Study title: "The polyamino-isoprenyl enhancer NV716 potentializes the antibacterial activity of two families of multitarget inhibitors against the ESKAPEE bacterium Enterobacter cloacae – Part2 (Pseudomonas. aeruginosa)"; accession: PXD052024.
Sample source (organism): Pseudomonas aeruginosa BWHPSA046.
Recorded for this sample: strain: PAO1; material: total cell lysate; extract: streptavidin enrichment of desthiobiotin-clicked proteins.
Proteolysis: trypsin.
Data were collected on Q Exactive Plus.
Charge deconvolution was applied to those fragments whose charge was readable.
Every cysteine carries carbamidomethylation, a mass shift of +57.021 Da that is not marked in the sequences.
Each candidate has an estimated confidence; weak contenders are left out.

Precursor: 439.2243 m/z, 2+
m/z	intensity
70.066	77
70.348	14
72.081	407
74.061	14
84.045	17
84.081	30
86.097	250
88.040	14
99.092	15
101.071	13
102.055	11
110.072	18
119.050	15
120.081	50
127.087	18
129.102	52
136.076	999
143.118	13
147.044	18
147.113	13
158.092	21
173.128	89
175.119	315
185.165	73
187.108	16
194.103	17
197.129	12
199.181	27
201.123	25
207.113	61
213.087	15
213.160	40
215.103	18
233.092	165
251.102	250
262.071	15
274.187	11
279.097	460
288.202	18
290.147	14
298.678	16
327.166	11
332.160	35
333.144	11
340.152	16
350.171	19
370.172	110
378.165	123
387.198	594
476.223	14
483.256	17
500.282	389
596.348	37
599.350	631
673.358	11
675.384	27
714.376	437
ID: YDVLPDR, probability 99%
Calculated mass: 876.4341 Da
Precursor mass error: -0.1 ppm
Matched intensity: 85%
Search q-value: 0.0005
Protein's organism: Pseudomonas aeruginosa
Measured neutral mass: 876.434 Da
Peak identities:
Imm-P 70.066
Imm-V 72.081
Imm-L/I 86.097
Imm-D 88.040
Imm-Y 136.076
y1-17 158.092
y1 175.119
VL-28 internal 185.165
DV-28 internal 187.108
PD internal 213.087
VL internal 213.160
DV internal 215.103
a2 251.102
b2 279.097
y2 290.147
a3 350.171
y3-17 370.172
b3 378.165
y3 387.198
y4-17 483.256
y4 500.282
y5 599.350
y6 714.376